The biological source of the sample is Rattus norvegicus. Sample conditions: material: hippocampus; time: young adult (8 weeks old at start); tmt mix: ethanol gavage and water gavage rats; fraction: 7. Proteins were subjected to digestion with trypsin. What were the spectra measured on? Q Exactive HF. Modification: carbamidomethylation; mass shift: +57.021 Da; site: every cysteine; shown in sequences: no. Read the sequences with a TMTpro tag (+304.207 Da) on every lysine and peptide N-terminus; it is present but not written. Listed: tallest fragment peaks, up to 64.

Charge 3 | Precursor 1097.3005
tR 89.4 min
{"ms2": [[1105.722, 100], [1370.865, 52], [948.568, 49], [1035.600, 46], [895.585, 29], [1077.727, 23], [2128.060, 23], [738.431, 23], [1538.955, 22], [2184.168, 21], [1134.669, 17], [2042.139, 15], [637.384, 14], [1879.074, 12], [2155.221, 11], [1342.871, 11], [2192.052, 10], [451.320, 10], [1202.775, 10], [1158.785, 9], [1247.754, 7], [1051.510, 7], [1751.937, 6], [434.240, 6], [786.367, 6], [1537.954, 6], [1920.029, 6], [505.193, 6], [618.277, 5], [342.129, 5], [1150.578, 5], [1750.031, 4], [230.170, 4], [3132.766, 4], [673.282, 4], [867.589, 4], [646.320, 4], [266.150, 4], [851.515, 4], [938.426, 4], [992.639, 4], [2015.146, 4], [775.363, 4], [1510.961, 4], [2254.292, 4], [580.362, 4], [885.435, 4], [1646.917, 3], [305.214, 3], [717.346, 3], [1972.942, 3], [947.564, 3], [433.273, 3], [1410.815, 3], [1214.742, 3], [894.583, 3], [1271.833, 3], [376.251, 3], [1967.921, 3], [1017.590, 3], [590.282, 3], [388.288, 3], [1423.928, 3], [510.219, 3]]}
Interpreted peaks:
451.320  y1
580.362  y2
637.384  y3
738.431  y4
851.515  y5
948.568  y6
1035.600  y7
1134.669  y8
1247.754  y9
1410.815  y10
1751.937  y13
1920.029  y15
376.251  b1
895.585  b3
992.639  b4
1105.722  b5
1202.775  b6
1370.865  b8
1538.955  b10
1017.590  y7-H2O
867.589  a3
1077.727  a5
1342.871  a8
1510.961  a10
266.150  PPA internal
342.129  PDE internal
434.240  PPAPA internal
505.193  PDEY internal
510.219  PAPDE internal
618.277  PDEYL internal
673.282  PAPDEY internal
717.346  PDEYLV internal
305.214  intact tag
Assignment: ASKPLPPAPAPDEYLVSPITGEK
Estimated probability: 0.99
Next best: none close
Modifications: only the fixed ones | Formula: C133[13C]21H248N28[15N]6O43 | Monoisotopic mass: 3288.8791 Da | Intensity explained: 72% | Backbone bonds with an ion: 17 of 22 | Protein's organism: Rattus norvegicus